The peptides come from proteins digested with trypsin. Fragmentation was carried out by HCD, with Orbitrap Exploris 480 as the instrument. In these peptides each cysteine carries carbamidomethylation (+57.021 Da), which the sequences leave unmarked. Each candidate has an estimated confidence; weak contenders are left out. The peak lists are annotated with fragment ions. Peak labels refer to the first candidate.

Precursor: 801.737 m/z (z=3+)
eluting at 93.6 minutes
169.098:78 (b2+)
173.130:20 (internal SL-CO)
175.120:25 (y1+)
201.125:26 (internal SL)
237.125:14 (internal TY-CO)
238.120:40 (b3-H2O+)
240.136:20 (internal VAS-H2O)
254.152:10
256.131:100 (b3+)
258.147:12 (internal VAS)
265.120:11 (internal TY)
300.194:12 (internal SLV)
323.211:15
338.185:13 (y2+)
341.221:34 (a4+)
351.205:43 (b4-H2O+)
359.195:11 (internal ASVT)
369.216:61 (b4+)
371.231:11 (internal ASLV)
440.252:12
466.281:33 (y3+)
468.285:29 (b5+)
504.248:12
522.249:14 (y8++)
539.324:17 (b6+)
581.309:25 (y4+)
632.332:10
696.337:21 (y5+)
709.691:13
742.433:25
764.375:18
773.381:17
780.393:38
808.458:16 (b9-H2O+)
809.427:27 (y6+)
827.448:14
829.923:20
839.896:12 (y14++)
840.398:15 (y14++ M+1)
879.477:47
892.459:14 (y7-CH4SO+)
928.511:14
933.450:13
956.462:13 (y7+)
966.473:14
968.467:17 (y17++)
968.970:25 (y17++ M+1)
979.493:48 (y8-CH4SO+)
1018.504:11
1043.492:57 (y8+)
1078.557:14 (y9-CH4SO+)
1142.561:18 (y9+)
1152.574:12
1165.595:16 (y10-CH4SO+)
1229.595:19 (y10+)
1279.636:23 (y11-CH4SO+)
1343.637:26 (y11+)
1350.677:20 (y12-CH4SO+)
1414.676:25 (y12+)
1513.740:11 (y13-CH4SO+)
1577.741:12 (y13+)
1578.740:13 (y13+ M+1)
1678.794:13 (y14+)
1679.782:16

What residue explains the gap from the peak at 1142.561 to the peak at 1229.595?
Observed 87.034, residue mass 87.032, matched to serine (S).

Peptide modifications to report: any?
Modified: yes (oxidation on M16).

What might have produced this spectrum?
PASLVASVTYANSVSM(ox)LDDKYR
Match confidence: secure
Other possibilities: nothing close